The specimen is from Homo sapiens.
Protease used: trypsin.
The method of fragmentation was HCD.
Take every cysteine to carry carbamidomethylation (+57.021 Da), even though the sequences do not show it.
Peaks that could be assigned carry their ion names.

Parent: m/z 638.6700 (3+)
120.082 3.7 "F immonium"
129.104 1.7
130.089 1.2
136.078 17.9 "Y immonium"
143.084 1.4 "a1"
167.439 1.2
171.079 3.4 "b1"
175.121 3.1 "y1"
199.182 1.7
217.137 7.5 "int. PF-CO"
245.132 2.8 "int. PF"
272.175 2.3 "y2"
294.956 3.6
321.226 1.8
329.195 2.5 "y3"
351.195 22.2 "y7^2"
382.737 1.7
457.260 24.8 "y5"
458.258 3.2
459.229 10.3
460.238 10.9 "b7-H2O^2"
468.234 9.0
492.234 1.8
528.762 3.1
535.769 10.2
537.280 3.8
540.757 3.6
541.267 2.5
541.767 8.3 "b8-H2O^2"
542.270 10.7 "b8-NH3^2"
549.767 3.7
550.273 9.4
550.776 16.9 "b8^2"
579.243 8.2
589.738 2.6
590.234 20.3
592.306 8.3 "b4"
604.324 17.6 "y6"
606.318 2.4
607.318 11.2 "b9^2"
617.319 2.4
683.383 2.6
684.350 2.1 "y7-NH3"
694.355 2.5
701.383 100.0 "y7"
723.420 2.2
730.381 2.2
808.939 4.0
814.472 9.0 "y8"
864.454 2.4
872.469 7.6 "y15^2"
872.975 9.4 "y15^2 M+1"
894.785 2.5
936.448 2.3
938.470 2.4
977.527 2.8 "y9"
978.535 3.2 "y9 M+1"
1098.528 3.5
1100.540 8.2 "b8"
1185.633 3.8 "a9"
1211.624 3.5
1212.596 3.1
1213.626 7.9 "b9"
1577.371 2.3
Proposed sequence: [Acetyl]-QQHRPFTYLPFGAGPR
Probability correct: 99%
Modified residues: acetylation on the N-terminus
Calculated monoisotopic mass: 1912.9697 Da
Precursor error: +9.7 ppm
Share of listed intensity explained: 69%
From protein: Thromboxane-A synthase (TBXAS1, P24557)
Position in protein: 462-477
Species: Homo sapiens
Stretches of unproven order: Q2-R4, P5-T7, G12-A13